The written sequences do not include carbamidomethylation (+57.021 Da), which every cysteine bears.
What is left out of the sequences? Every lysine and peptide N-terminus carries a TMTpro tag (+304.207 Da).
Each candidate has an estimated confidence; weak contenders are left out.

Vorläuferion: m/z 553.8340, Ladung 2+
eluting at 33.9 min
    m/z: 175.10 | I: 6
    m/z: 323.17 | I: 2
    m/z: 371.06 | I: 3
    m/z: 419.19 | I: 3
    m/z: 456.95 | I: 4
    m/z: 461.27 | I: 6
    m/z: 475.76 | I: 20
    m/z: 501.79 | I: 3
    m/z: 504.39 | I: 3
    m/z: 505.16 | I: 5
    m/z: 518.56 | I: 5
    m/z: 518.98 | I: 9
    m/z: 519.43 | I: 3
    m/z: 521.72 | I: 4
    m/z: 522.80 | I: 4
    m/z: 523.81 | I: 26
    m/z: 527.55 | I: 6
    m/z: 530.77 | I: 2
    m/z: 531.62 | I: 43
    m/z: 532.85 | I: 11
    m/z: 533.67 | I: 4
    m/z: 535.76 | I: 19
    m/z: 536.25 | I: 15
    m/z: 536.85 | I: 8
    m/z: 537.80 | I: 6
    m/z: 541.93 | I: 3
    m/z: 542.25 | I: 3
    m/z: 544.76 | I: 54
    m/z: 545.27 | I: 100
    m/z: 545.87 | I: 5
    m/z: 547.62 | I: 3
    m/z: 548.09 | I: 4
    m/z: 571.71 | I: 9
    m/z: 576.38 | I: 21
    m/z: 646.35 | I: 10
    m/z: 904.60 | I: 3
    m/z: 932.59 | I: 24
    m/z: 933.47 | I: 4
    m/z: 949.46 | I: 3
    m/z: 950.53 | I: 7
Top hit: RDATALR
Est. probability: 0.65
Other candidates: RDATAIR (prob. 0.05)
These differ only by I and L, which have the same mass.
Precursor neutral mass: 1105.653 Da
Ions assigned (top candidate): 175.10 [y1], 461.27 [b1], 545.27 [precursor-H2O²⁺], 576.38 [b2], 646.35 [y6], 904.60 [a6], 932.59 [b6], 933.47 [b6 isotope]

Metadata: Origin (species): Streptomyces formicae. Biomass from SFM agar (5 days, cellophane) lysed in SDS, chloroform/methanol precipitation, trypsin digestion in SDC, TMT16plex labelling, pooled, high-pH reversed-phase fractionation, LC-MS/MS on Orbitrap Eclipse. Experimental condition: material: whole-cell biomass; medium: SFM agar; time: 5 days growth. Digestion protease: trypsin. Instrument: Orbitrap Eclipse; fragmentation: CID. Expect fragment mass errors of up to 0.5 m/z.